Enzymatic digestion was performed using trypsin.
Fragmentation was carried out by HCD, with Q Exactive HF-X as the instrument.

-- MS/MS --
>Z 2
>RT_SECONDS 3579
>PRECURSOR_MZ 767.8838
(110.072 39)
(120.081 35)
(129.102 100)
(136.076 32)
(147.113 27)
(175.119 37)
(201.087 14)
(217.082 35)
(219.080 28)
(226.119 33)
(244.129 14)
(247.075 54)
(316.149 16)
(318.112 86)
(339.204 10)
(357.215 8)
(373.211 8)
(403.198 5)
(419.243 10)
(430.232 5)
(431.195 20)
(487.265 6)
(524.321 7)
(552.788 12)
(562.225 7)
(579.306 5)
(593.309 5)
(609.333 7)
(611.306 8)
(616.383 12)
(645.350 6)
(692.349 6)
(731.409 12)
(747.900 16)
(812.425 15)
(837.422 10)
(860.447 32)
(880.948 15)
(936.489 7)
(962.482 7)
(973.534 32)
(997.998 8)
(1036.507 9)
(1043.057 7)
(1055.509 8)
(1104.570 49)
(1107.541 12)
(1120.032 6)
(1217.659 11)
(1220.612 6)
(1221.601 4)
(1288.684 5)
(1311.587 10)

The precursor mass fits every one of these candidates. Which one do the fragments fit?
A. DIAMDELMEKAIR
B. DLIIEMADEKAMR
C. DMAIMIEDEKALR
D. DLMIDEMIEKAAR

Option: C; peptide: DMAIMIEDEKALR.

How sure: 0.99
Identified fragments:
| m/z | ion |
|---|---|
| 175.12 | y1 |
| 219.08 | a2 |
| 247.08 | b2 |
| 318.11 | b3 |
| 403.20 | a4 |
| 431.20 | b4 |
| 487.27 | y8(2+) |
| 552.79 | y9(2+) |
| 609.33 | y10(2+) |
| 616.38 | y5 |
| 731.41 | y6 |
| 860.45 | y7 |
| 973.53 | y8 |
| 1104.57 | y9 |
| 1217.66 | y10 |
| 1288.68 | y11 |